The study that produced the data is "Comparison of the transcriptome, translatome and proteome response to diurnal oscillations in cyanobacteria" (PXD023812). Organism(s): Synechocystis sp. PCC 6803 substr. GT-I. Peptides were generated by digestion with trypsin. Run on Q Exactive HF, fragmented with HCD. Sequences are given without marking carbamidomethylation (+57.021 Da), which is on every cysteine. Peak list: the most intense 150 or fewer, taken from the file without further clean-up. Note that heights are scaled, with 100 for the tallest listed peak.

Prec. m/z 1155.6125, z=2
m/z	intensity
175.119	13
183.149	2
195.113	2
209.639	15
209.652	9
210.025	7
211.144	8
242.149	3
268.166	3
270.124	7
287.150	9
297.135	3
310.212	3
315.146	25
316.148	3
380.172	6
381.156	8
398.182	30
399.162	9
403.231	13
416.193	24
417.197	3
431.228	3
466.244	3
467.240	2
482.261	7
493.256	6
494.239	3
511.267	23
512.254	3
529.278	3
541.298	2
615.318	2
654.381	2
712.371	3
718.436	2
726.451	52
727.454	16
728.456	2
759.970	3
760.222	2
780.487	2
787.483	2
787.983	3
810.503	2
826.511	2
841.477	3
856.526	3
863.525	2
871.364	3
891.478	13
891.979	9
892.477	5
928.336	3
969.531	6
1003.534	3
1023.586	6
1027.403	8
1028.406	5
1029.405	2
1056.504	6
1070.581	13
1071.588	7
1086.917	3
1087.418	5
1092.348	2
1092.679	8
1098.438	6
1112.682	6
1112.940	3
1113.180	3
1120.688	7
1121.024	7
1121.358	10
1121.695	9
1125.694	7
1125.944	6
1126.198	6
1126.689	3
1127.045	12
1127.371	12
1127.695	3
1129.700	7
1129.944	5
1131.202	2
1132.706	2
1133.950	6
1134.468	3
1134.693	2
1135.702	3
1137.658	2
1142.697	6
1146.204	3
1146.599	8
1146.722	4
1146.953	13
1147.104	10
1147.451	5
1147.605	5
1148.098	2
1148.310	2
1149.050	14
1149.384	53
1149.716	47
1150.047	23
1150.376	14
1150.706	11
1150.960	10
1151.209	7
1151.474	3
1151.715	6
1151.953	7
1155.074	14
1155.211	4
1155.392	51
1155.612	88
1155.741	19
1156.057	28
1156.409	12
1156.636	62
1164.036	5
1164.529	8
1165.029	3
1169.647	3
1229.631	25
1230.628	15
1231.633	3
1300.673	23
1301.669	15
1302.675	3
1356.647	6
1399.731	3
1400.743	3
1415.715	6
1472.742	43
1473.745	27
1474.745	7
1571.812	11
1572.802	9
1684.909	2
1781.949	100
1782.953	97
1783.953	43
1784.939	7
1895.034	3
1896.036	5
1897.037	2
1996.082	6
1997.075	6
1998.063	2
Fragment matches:
y1 +R	175.12
y3 +ID	403.23
y6 +PLI	726.45
y7 +D	841.48
y8 +Q	969.53
y9 +T	1070.58
y10 +V	1169.65
y12 +DM	1415.72
y13 +G	1472.74
y14 +V	1571.81
y15 +L	1684.91
y16 +P	1781.95
y16²⁺	891.48
y17 +I	1895.03
y18 +T	1996.08
b2 +QW	315.15
b3 +T	416.19
b4 +I	529.28
b2-H2O	297.14
b3-H2O	398.18
b3-NH3	399.16
b4-H2O	511.27
b4-NH3	512.25
a2	287.15
parent-H2O²⁺	1146.60
parent²⁺	1155.61
internal IP-CO	183.15
internal IP	211.14
internal PLV	310.21
internal PLVGD	482.26
b2 iso1	316.15
b3 iso1	417.20
y6 iso1	727.45
y6 iso2	728.46
y16²⁺ iso1	891.98
y16²⁺ iso2	892.48
y9 iso1	1071.59
parent-H2O²⁺ iso1	1147.10
parent-H2O²⁺ iso2	1147.61
parent-H2O²⁺ iso3	1148.10
y13 iso1	1473.75
y13 iso2	1474.75
y14 iso1	1572.80
y16 iso1	1782.95
y16 iso2	1783.95
y17 iso1	1896.04
y17 iso2	1897.04
y18 iso1	1997.08
y18 iso2	1998.06
Putative IDs:
  QWTIPLVGDMVTQDPLIIDR 0.99
PTMs: none; Calculated mass: 2309.2090 Da; Share of listed intensity explained: 49%; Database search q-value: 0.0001; Measured neutral mass: 2309.210 Da